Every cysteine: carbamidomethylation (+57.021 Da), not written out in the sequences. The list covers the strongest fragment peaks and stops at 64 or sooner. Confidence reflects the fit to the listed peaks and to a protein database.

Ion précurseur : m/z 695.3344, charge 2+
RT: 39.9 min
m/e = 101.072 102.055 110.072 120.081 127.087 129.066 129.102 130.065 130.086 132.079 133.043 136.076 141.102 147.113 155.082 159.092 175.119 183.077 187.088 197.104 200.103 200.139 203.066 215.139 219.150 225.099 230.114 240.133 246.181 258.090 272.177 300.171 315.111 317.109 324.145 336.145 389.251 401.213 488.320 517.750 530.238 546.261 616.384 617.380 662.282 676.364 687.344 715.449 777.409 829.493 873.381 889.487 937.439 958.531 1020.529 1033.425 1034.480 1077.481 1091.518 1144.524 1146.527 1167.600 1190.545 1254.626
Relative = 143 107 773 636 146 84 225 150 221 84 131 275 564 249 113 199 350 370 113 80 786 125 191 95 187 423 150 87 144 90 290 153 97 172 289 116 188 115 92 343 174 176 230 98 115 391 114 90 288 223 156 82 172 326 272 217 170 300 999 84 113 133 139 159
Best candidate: AQIGFSQQHMDK
Confidence in the match: 75%
Alternative assignments: n/a
Measured neutral mass: 1388.654 Da
Annotation:
- 101.072: Imm-Q
- 110.072: Imm-H
- 120.081: Imm-F
- 129.102: y1-H2O
- 130.086: y1-NH3
- 147.113: y1
- 183.077: b2-NH3
- 200.103: b2
- 530.238: y4
- 873.381: y7
- 1077.481: y9
- 1190.545: y10

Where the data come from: The digest was prepared with trypsin. Frag. method: HCD.